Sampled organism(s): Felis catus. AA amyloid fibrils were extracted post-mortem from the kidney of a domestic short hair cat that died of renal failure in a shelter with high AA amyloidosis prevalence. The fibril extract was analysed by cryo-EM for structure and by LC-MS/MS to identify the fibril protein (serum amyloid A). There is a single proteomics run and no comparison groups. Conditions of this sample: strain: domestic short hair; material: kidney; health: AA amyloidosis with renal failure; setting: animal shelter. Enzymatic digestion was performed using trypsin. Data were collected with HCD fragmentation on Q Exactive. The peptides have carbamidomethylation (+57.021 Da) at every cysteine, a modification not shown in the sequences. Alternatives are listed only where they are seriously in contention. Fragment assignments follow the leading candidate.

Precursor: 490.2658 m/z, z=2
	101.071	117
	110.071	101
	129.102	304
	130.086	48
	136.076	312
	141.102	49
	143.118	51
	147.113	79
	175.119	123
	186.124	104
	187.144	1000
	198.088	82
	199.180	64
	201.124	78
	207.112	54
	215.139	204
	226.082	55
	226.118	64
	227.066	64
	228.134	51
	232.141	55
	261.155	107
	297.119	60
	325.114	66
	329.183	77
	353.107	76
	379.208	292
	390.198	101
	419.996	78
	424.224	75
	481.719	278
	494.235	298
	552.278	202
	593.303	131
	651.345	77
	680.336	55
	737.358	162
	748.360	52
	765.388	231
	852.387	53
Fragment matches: 129.102: y1-H2O, 130.086: y1-NH3, 136.076: Y immonium, 147.113: y1, 187.144: a2, 215.139: b2, 228.134: int. LN, 261.155: y2, 329.183: b3, 424.224: y3, 552.278: y5, 651.345: y6, 748.360: y7-NH3, 765.388: y7
Putative peptide: TLNVGAYNK (prob. 99%)
Mods: none
Chemical formula: C43H70N12O14
Theoretical neutral mass: 978.5134 Da
Error: +3.7 ppm
Backbone bonds with an ion: 6 of 8
Protein match: Palmitoyl-protein thioesterase 1 (PPT1, A0ABI8AIZ6)
Order not fixed by the main ion series: T1-L2, G5-A6
Probable second peptide in the scan: QDGSVDFGR/2 at m/z 490.73, with 175.119: y1, 232.141: y2, 379.208: y3, 494.235: y4, 593.303: y5, 680.336: y6, 737.358: y7, 852.387: y8